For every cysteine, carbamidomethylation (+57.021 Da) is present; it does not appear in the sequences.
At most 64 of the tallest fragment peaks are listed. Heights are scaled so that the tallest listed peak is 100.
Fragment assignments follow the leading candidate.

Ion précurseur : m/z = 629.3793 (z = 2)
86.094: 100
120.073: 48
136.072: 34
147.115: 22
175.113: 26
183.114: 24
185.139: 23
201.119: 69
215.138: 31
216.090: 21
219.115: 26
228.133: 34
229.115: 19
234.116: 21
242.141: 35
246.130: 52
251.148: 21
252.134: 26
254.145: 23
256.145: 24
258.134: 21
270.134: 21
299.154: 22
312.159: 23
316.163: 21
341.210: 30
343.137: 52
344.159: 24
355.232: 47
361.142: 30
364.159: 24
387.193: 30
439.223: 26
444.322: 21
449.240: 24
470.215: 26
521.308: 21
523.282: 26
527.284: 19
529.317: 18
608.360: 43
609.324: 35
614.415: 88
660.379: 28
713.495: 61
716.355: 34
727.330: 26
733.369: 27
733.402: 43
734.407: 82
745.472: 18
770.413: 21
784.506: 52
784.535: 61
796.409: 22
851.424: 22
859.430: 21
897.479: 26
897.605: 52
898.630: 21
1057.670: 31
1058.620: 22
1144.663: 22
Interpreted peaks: {"147.115": "y1", "444.322": "y4", "614.415": "y6", "713.495": "y7", "784.535": "y8", "897.605": "y9", "529.317": "y10 2+", "1144.663": "y11", "183.114": "b2-H2O", "343.137": "b3-H2O", "228.133": "int. AVG", "355.232": "int. GLAL", "86.094": "Imm-L/I"}
Likeliest peptide: LSCLAVGLALLK (99%)
Mods: only the fixed ones
Molecular formula: C57H104N14O15S
Monoisotopic mass: 1256.7526 Da
Mass error: -6.8 ppm
Matched intensity: 29%
Source protein: Nucleolar protein 14 (NOP14, P78316)
Position in protein: 685-696
Measured neutral mass: 1256.744 Da
Order not shown by the fragments: G7-L8, A9-L11

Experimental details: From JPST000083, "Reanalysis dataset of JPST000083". organism=Homo sapiens. Conditions of this sample: strain: 414C2 induced pluripotent stem cell line; material: cells. Proteins were proteolysed with trypsin. The peptides were measured on TripleTOF 5600.